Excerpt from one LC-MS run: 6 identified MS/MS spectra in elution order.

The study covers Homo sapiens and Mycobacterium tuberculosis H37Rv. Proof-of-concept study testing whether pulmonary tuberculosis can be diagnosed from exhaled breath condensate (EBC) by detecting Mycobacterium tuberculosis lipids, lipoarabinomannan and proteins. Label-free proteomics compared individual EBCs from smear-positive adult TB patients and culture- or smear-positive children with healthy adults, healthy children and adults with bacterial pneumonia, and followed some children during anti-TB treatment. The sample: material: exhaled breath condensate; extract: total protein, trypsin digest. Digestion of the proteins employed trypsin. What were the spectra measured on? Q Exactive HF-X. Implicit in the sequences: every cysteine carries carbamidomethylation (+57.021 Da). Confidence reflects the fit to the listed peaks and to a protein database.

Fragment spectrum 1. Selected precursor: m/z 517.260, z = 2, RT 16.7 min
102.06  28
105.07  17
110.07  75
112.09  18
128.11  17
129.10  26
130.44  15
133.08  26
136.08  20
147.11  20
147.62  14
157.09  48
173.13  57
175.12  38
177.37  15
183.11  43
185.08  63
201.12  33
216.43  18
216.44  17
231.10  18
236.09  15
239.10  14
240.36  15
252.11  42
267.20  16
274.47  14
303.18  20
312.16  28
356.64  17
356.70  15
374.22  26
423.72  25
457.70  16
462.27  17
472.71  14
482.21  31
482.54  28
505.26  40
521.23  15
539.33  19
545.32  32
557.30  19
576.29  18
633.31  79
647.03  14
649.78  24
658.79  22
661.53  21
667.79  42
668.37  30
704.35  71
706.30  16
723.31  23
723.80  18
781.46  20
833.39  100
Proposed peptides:
  VTEAGAMAAGR | very high, 99%
What each peak is: immonium E = 102.06, immonium R-NH3 = 112.09, a2 = 173.13, y1 = 175.12, b2-H2O = 183.11, b2 = 201.12, y3 = 303.18, b3-H2O = 312.16, y4 = 374.22, y5 = 505.26, y6 = 576.29, y7 = 633.31, y8 = 704.35, y9 = 833.39

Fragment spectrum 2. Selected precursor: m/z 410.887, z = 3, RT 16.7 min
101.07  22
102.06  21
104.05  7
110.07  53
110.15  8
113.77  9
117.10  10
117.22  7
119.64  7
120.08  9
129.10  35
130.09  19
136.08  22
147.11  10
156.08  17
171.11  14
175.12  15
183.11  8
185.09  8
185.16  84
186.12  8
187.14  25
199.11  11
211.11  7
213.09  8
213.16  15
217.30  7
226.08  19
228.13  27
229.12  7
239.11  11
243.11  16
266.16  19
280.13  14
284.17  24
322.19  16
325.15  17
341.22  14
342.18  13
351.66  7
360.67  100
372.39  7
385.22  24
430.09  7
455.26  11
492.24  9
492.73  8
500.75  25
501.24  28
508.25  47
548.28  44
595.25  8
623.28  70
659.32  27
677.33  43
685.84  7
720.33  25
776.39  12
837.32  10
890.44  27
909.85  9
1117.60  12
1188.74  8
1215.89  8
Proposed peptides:
  LVQNVEYTHK | very high, 99%
What each peak is: immonium Q = 101.07, immonium E = 102.06, immonium H = 110.07, y1-H2O = 129.10, y1-NH3 = 130.09, immonium Y = 136.08, y1 = 147.11, a2 = 185.16, b2 = 213.16, y2-H2O = 266.16, y2 = 284.17, b3 = 341.22, internal-VQN = 342.18, y3 = 385.22, b4 = 455.26, y8-H2O++ = 500.75, y8-NH3++ = 501.24, y4 = 548.28, y5-H2O = 659.32, y5 = 677.33, y6 = 776.39, y7 = 890.44

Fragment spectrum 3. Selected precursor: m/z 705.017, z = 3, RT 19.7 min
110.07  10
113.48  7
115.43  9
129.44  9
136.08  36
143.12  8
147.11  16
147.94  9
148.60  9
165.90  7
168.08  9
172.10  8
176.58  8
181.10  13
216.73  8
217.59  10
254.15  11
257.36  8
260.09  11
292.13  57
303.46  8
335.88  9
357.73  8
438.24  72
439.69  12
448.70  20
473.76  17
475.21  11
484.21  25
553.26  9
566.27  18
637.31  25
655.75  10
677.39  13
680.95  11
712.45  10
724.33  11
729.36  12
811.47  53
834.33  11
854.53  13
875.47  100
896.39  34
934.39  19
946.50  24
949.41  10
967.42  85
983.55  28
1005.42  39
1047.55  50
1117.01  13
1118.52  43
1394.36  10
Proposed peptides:
  GAHTGAAASGDAVTAPM(ox)QGTVVK | high, 90%
What each peak is: immonium H = 110.07, y1 = 147.11, internal-SGD = 260.09, y8++ = 438.24, b11-H2O++ = 439.69, b11++ = 448.70, y9++ = 473.76, b12-H2O++ = 475.21, b12++ = 484.21, b7 = 566.27, b8 = 637.31, b9 = 724.33, y8-CH4SO = 811.47, y8 = 875.47, b11 = 896.39, y9 = 946.50, b12-H2O = 949.41, b12 = 967.42, y10-CH4SO = 983.55, y10 = 1047.55

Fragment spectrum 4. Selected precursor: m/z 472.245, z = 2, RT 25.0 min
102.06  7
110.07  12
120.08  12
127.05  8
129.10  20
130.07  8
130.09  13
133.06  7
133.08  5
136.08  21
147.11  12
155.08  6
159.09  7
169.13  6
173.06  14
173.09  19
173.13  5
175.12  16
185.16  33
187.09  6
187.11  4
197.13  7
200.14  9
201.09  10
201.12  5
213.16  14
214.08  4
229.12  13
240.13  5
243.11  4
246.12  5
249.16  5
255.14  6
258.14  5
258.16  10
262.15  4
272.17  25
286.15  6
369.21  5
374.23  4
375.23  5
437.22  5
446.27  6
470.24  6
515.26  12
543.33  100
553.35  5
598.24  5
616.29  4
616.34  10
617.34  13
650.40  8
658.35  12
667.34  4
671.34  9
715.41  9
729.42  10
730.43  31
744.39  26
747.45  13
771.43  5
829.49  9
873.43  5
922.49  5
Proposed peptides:
  GDLDPALSR | very high, 99%
What each peak is: b2 = 173.06, y1 = 175.12, a3 = 258.14, y2 = 262.15, y5++ = 272.17, internal-PALS = 369.21, y3 = 375.23, y4 = 446.27, y5 = 543.33, y6 = 658.35, y7 = 771.43

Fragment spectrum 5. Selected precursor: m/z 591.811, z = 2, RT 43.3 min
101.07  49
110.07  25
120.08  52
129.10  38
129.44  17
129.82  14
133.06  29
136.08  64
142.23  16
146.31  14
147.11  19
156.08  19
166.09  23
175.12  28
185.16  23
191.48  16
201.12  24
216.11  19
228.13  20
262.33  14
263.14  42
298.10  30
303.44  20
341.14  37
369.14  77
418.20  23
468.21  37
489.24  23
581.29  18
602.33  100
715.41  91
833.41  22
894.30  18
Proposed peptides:
  (pyro)-QEGAVIIAGGER | very high, 99%
What each peak is: immonium Q = 101.07, y1 = 175.12, internal-GAV = 228.13, b3 = 298.10, a4 = 341.14, b4 = 369.14, y4 = 418.20, b5 = 468.21, y5 = 489.24, b6 = 581.29, y6 = 602.33, y7 = 715.41

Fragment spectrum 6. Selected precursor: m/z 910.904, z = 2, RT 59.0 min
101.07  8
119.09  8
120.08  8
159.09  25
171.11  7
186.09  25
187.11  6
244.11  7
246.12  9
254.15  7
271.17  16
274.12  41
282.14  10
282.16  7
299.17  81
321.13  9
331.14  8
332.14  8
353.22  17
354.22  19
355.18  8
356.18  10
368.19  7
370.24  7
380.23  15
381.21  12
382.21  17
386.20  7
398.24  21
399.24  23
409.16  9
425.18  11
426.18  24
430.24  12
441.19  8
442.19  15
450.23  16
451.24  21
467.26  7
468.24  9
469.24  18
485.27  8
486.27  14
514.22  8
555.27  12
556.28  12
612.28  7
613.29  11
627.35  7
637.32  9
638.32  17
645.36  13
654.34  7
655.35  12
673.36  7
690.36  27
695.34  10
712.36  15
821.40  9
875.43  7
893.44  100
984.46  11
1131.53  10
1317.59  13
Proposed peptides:
  LGSDMGEFYMPYPGTR | high, 90%
What each peak is: immonium F = 120.08, b2 = 171.11, y4 = 430.24, y6 = 690.36, y7 = 821.40, y8 = 984.46, y9 = 1131.53, y11 = 1317.59